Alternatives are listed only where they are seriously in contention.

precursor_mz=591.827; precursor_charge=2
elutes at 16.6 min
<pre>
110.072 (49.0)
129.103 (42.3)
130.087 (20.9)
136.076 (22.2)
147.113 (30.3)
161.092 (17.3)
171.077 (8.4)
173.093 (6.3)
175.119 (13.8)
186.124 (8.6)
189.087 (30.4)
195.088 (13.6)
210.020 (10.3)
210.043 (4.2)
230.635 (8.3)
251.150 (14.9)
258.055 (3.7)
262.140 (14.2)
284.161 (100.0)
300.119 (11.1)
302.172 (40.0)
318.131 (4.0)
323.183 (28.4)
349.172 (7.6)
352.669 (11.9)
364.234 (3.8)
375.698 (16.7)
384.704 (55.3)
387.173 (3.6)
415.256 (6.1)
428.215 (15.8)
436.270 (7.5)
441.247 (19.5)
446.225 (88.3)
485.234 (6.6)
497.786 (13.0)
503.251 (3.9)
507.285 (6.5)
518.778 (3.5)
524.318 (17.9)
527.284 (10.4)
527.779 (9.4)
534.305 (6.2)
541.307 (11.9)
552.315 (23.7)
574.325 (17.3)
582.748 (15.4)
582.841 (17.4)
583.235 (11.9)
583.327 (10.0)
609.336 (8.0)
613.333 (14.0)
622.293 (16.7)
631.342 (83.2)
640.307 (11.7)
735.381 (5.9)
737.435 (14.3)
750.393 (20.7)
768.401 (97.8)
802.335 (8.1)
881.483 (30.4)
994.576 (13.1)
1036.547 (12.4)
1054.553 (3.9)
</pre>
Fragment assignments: y1 (147.113), y2 (262.140), y3 (349.172), y4 (446.225), y5 (574.325), y6 (631.342), y7 (768.401), y7^2 (384.704), y8 (881.483), y8^2 (441.247), y9 (994.576), y9^2 (497.786), y10^2 (541.307), b2 (189.087), b3 (302.172), b4 (415.256), b5 (552.315), b6 (609.336), b7 (737.435), b10 (1036.547), b10^2 (518.778), y1-H2O (129.103), y1-NH3 (130.087), y4-H2O (428.215), y6-H2O (613.333), y7-H2O (750.393), y7-H2O^2 (375.698), b2-H2O (171.077), b3-H2O (284.161), b5-H2O (534.305), a2 (161.092), a5 (524.318), int. GK (186.124), int. HG (195.088), int. LH (251.150), int. PSD (300.119), int. HGK (323.183), int. LLH (364.234), int. LHGK (436.270), H immonium (110.072)
ID: TSLLHGKPSDK, 99%
Chemical formula: C51H87N15O17 | Bond coverage: 10 of 10 | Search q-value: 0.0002 | Order not shown by the fragments: none

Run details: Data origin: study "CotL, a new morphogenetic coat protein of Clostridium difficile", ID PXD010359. The material is from Clostridioides difficile 630. Peptides were generated by digestion with trypsin. The instrument was Q Exactive HF, and the fragmentation method was HCD.